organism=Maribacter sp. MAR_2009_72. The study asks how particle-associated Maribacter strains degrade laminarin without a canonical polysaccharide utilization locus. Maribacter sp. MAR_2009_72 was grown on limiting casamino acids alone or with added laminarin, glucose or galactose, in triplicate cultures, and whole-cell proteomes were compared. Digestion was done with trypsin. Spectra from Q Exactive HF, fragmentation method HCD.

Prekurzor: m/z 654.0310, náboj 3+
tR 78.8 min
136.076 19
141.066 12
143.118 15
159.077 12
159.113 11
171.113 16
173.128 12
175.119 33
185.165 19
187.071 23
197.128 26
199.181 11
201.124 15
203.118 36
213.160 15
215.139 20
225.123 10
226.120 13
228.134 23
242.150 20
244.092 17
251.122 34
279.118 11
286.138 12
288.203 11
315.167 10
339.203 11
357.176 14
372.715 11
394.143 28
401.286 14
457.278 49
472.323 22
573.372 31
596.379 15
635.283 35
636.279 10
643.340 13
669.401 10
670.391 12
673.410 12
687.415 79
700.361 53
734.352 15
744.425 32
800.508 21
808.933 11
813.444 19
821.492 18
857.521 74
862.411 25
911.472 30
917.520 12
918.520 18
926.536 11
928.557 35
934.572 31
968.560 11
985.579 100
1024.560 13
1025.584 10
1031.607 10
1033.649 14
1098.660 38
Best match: FMDLGAVQLGAGLNTALLR (confidence 99%)
PTMs: none
Elemental formula: C87H146N24O25S
Theoretical neutral mass: 1959.0612 Da
Share of listed intensity explained: 50%
Labelled peaks: 175.119 y1 | 288.203 y2 | 401.286 y3 | 472.323 y4 | 573.372 y5 | 687.415 y6 | 857.521 y8 | 928.557 y9 | 985.579 y10 | 1098.660 y11 | 279.118 b2 | 394.143 b3 | 635.283 b6 | 734.352 b7 | 862.411 b8 | 669.401 y6-H2O | 670.391 y6-NH3 | 968.560 y10-NH3 | 251.122 a2 | 143.118 int. LG-CO | 171.113 int. LG | 228.134 int. VQ | 242.150 int. QL | 286.138 int. DLG | 357.176 int. DLGA